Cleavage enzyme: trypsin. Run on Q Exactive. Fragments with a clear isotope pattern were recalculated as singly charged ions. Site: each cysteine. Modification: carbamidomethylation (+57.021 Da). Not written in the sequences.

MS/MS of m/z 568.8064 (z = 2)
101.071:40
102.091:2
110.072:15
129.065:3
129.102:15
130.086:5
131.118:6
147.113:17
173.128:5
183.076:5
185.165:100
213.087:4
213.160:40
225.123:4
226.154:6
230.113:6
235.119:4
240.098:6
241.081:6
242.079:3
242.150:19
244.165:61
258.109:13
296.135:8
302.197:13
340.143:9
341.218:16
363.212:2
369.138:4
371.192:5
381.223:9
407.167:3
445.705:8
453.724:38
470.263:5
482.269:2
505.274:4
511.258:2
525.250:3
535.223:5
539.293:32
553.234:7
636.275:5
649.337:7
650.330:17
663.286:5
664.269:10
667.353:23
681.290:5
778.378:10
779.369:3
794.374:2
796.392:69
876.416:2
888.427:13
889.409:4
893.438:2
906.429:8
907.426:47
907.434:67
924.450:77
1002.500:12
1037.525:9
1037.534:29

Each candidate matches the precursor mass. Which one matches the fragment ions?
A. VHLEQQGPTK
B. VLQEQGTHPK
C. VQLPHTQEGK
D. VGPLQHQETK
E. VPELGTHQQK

Candidate B.

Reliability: 99%
Peak assignments:
- Imm-Q, 101.071
- Imm-H, 110.072
- y1-H2O, 129.102
- y1-NH3, 130.086
- y1, 147.113
- a2, 185.165
- b2, 213.160
- y2-H2O, 226.154
- internal QE-CO, 230.113
- internal HP, 235.119
- internal QE-H2O, 240.098
- internal LQ, 242.150
- y2, 244.165
- internal QE, 258.109
- internal GTH, 296.135
- b3, 341.218
- y3-H2O, 363.212
- internal LQE, 371.192
- y3, 381.223
- y8-H2O++, 453.724
- b4, 470.263
- y4, 482.269
- y5, 539.293
- y6-H2O, 649.337
- y6-NH3, 650.330
- y6, 667.353
- y7-H2O, 778.378
- y7-NH3, 779.369
- y7, 796.392
- b8-NH3, 876.416
- b8, 893.438
- y8-NH3, 907.426
- y8, 924.450
- y9, 1037.534